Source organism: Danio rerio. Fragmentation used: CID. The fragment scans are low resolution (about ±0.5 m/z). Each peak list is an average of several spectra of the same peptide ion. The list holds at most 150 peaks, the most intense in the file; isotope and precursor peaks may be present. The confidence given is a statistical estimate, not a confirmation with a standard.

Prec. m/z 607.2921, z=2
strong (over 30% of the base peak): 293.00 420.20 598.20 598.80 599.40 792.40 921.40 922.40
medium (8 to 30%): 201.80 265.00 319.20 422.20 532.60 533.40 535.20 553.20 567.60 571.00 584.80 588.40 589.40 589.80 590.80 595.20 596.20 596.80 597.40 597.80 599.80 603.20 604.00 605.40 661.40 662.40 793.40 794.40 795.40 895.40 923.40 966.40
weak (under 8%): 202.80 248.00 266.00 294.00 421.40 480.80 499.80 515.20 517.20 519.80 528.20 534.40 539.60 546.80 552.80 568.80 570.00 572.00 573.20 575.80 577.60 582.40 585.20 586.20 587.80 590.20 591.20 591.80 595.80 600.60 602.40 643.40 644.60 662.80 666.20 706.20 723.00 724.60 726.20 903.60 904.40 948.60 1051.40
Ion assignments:
319.20	y3 +ATK
420.20	y4 +T
533.40	y5 +L
661.40	y6 +Q
792.40	y7 +M
921.40	y8 +E
293.00	b2 +YE
422.20	b3 +E
553.20	b4 +M
794.40	b6 +QL
895.40	b7 +T
966.40	b8 +A
643.40	y6-H2O
535.20	b4-H2O
265.00	a2
598.20	prec-H2O²⁺
421.40	y4 13C
534.40	y5 13C
662.40	y6 13C
793.40	y7 13C
922.40	y8 13C
Leading candidate: YEEMQLTATK, probability 99%
Formula: C52H84N12O19S; Matched intensity: 46%; Backbone bonds with an ion: 7 of 9; Order not fixed by the main ion series: Y1-E2, T9-K10